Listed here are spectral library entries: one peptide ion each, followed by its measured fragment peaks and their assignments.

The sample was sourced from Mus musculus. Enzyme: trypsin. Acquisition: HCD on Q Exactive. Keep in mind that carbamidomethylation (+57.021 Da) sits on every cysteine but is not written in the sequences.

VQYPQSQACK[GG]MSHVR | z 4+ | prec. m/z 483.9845
136.076	62	imm. Y
141.102	12	?
153.066	16	?
170.092	46	?
175.119	68	y1
183.112	10	?
187.108	16	?
194.081	12	?
201.123	15	?
211.107	35	b2-NH3
216.098	22	internal QS
218.096	26	?
226.118	42	internal PQ
228.134	100	b2
233.127	11	?
246.091	24	?
247.109	32	?
264.133	21	?
271.140	13	?
274.188	20	y2
278.150	13	?
299.114	17	?
341.081	11	?
341.658	19	?
385.256	61	?
391.197	40	b3
407.818	11	?
411.246	24	y3
417.256	11	?
431.730	13	?
471.870	14	?
498.278	61	y4
503.234	16	?
505.277	14	?
509.239	21	?
514.914	77	y12 3+
538.779	17	?
551.767	46	y8 2+
563.287	13	?
564.296	22	?
571.329	19	?
589.862	29	?
597.218	33	?
606.790	11	y9-H2O 2+
607.279	20	y9-NH3 2+
627.392	44	?
629.320	67	y5
632.787	12	?
635.330	61	?
643.310	13	?
659.312	41	y10 2+
706.321	11	?
710.303	13	?
714.831	38	y11-NH3 2+
723.342	12	y11 2+
740.478	40	?
754.346	11	?
754.853	12	?
763.392	33	?
771.865	40	y12 2+
871.453	26	y6
977.486	15	?
1031.480	15	y7
1102.522	21	y8
Estimated probability: 99%

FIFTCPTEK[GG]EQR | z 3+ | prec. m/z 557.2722
119.081	6	?
120.081	100	imm. F
129.102	9	?
133.043	21	imm. C(cam)
136.076	4	?
141.102	1	?
159.091	3	?
166.086	4	?
171.113	1	?
175.119	9	y1
176.107	4	?
201.123	1	?
221.129	9	internal FT-CO
227.048	2	?
231.112	6	internal FT-H2O
233.165	68	a2
234.091	1	internal TC-CO
249.123	6	internal FT
258.090	1	internal CP
261.159	17	b2
261.185	1	?
262.085	7	internal TC
262.151	6	?
269.165	1	?
277.118	2	?
300.134	1	?
303.176	8	y2
369.174	1	?
391.143	14	internal FTC-H2O
392.245	1	?
409.154	2	internal FTC
432.221	5	y3
439.270	1	?
443.725	2	y6-H2O 2+
452.727	1	y6 2+
492.249	1	y7-H2O 2+
501.255	23	y7 2+
520.296	1	?
535.246	2	?
565.320	2	?
572.265	6	y8-H2O 2+
572.761	7	y8-NH3 2+
581.268	16	y8 2+
611.324	1	?
622.788	1	y9-H2O 2+
631.797	2	y9 2+
674.356	8	y4
699.334	2	internal PTEK[GG]E
705.321	2	y10 2+
721.331	1	?
783.483	2	?
803.396	6	y5
904.452	7	y6
983.489	4	y7-H2O
984.480	4	y7-NH3
1001.500	64	y7
1161.531	9	y8
1262.573	2	y9
Estimated probability: 99%

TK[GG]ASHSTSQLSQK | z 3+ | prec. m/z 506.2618
110.071	69	imm. H
115.050	18	?
129.102	80	y1-H2O
130.086	24	y1-NH3
147.113	27	y1
271.139	18	?
275.171	21	y2
306.166	16	?
320.164	49	b5 2+
362.201	16	y3
415.232	17	b3
481.252	20	?
487.252	54	?
494.260	25	?
494.585	18	?
500.254	28	prec-H2O 3+
508.265	28	y9 2+
578.290	65	b10 2+
587.294	100	y11 2+
690.381	50	y6
698.330	16	?
708.363	19	y12 2+
731.117	28	?
791.430	19	y7
878.451	29	y8
Estimated probability: 99%

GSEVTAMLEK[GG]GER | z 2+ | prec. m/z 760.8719
110.072	10	?
120.081	3	?
127.050	16	b2-H2O
129.102	3	?
130.051	2	?
136.076	2	?
145.061	13	b2
145.097	3	internal TA-CO
173.091	2	internal TA
175.119	12	y1
183.113	4	internal VT-H2O
201.124	12	internal VT
217.082	2	internal SE
228.097	3	?
229.117	2	internal EV
256.093	62	b3-H2O
274.103	50	b3
304.131	3	internal TAM
304.163	3	y2
312.156	8	?
327.166	4	?
328.147	2	?
345.179	14	a4
355.161	4	b4-H2O
357.141	7	?
361.183	25	y3
373.172	12	b4
375.150	4	?
410.164	3	?
428.177	4	?
456.212	7	b5-H2O
474.220	8	b5
509.234	3	?
524.269	3	y8 2+
527.246	12	b6-H2O
545.256	7	b6
574.788	7	y9 2+
603.320	22	y4
658.289	8	b7-H2O
688.863	2	?
703.845	3	?
714.354	3	y5-H2O
731.454	3	?
732.362	39	y5
751.862	4	prec-H2O 2+
845.448	56	y6
976.487	73	y7
1047.524	74	y8
1148.572	100	y9
1247.644	14	y10
1248.624	4	?
Estimated probability: 99%

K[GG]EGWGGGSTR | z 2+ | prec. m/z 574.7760
84.045	5	imm. E-H2O
84.077	7	?
84.081	100	?
86.097	9	?
97.663	5	?
110.071	5	?
129.102	18	?
141.103	7	?
159.948	5	?
330.353	6	?
372.188	18	b2
474.742	21	?
477.238	6	y5
517.755	8	?
534.263	35	y6
546.262	9	?
698.394	40	?
720.340	10	y7
731.056	9	?
777.366	78	y8
906.400	26	y9
948.463	6	?
Estimated probability: 99%

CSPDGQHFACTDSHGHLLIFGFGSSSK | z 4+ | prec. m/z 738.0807
203.048	9	?
220.054	4	?
220.075	75	a2
227.175	11	internal LL
234.145	9	y2
248.069	48	b2
305.180	3	?
321.176	4	y3
398.166	4	internal PDGQ
465.232	16	y5
516.540	4	?
535.225	9	internal PDGQH
539.608	8	?
554.234	4	?
580.239	10	?
612.297	12	y6
669.315	37	y7
676.318	4	y25 4+
679.307	11	?
682.291	7	internal PDGQHF
731.564	7	?
733.828	4	prec-NH3 4+
750.346	14	?
760.308	10	?
774.305	20	?
781.352	4	?
787.408	18	y15 2+
809.334	4	?
816.387	52	y8
816.849	8	?
821.861	3	?
830.718	12	y23 3+
830.865	16	?
849.937	4	?
856.893	4	?
863.418	4	?
869.063	12	y24 3+
875.417	4	?
887.391	26	?
889.325	9	b16-NH3 2+
895.417	25	?
901.418	100	y25 3+
906.448	4	?
929.474	26	y9
930.449	20	?
930.758	8	?
943.931	9	?
945.870	3	b17-NH3 2+
954.371	4	b17 2+
970.477	5	?
975.467	10	y18 2+
1002.410	4	b18-NH3 2+
1010.976	21	y19 2+
1013.993	4	?
1042.548	29	y10
1084.498	14	y20 2+
1085.016	14	?
1129.432	7	?
1140.532	5	?
1141.030	8	?
1153.049	12	y21 2+
1155.645	17	y11
1156.627	5	?
1349.703	5	y13
Estimated probability: 99%